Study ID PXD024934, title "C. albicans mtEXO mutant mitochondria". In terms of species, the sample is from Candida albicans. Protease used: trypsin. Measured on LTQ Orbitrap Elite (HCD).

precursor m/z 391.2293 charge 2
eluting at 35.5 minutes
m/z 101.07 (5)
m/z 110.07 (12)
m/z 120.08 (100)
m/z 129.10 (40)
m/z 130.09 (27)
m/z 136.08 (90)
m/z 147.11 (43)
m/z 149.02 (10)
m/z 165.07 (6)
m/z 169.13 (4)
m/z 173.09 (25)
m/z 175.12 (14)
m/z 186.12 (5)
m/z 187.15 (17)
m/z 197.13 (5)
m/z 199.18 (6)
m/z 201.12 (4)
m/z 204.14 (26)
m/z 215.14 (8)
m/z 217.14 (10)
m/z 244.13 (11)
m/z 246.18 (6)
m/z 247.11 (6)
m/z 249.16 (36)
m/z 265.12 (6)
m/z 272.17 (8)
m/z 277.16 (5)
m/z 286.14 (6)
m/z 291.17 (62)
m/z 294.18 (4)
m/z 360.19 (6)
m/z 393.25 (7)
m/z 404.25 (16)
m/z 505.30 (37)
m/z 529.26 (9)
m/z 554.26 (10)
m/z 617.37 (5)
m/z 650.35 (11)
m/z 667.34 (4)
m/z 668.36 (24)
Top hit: IYTLSGK (near certain, 99%)
Explained intensity: 64%
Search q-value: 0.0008
Order not fixed by the main ion series: none
Fragment matches: 136.08 Y immonium, 291.17 y3, 147.11 y1, 129.10 y1-18, 505.30 y5, 249.16 a2, 130.09 y1-17, 204.14 y2, 668.36 y6, 187.15 internal TL-28, 404.25 y4, 650.35 y6-18, 215.14 internal TL, 265.12 internal YT, 360.19 b3-18, 247.11 internal YT-18, 197.13 internal TL-18, 277.16 b2, 186.12 y2-18, 201.12 internal LS